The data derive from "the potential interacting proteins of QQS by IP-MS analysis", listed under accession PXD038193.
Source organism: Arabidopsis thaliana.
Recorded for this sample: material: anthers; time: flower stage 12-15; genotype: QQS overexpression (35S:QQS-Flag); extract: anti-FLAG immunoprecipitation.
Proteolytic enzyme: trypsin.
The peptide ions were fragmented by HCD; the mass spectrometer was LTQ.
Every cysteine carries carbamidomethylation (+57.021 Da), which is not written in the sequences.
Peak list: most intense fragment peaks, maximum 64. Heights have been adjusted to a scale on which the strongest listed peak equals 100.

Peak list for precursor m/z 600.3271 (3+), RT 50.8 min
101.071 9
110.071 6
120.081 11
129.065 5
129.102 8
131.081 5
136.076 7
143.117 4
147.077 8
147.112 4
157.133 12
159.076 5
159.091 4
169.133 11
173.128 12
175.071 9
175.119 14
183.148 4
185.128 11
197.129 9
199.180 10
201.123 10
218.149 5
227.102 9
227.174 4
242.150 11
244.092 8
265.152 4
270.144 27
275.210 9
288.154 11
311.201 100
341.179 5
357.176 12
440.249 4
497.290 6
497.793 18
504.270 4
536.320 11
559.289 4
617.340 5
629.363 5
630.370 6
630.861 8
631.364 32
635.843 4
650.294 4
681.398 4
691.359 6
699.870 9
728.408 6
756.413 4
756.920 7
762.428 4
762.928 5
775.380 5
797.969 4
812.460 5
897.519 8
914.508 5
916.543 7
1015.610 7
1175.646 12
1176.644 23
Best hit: SSLLQDIQSVKPTHVF (prob. 0.90)
Modified residues: none | Elemental formula: C81H131N21O25 | Calculated mass: 1797.9625 Da | Precursor error: -1.7 ppm | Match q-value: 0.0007 | Protein: Trifunctional UDP-glucose 4,6-dehydratase/UDP-4-keto-6-deoxy-D-glucose 3,5-epimerase/UDP-4-keto-L-rhamnose-reductase RHM1 (RHM1, Q9SYM5) | Location: 422-437 | Neutral mass: 1797.959 Da | Cleavage: one end was not made by the enzyme | Order not shown by the fragments: D6-Q8, S9-V10, K11-H14, V15-F16
Peak annotations: y2 265.152; y6 728.408; y8 914.508; y11²⁺ 635.843; y12²⁺ 699.870; y13²⁺ 756.413; b2 175.071; b3 288.154; y12-NH3²⁺ 691.359; b3-H2O 270.144; a2 147.077; immonium Q 101.071; immonium H 110.071; immonium F 120.081; y13²⁺ iso1 756.920